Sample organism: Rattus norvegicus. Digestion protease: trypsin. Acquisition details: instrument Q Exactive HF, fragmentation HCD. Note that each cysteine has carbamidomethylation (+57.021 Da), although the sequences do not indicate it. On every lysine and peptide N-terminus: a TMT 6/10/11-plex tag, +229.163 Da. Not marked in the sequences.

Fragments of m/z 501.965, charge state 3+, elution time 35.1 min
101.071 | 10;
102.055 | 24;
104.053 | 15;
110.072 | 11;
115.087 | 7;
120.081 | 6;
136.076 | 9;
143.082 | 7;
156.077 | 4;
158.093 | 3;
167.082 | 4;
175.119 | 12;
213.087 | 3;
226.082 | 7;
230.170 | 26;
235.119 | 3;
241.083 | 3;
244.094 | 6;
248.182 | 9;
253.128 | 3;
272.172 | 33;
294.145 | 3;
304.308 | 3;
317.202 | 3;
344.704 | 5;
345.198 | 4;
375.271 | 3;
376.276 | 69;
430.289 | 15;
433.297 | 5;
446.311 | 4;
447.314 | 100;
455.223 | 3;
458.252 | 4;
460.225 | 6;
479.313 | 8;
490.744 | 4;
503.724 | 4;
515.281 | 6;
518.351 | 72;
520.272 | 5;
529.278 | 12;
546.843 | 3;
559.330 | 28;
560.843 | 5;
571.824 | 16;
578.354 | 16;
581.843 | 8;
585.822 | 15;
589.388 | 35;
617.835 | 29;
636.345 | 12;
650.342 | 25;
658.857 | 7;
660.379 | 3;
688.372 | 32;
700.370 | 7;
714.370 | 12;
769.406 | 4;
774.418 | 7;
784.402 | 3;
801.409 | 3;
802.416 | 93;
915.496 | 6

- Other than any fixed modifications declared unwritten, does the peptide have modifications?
  The answer is no.

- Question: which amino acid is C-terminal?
  K (lysine).

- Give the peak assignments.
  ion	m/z
y1	376.276
y2	447.314
y3	518.351
y4	589.388
b1	317.202
b2	430.289
b3	559.330
b4	688.372
b5	802.416
b6	915.496
b5-H2O	784.402
a4	660.379
a5	774.418
AA-CO internal	115.087
AA internal	143.082
EN-H2O internal	226.082
EN internal	244.094
imm(E)	102.055
intact tag	230.170

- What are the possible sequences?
  1. SLEENLAAAK (near certain, 99%)

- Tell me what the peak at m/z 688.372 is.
  Peak at m/z 688.372, assigned b4: the first 4 residues (SLEE), charge 1+.

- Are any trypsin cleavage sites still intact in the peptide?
  It has none.

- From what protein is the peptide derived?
  Leucine zipper transcription factor-like protein 1 (Lztfl1, Q562C6), residues 235 to 244.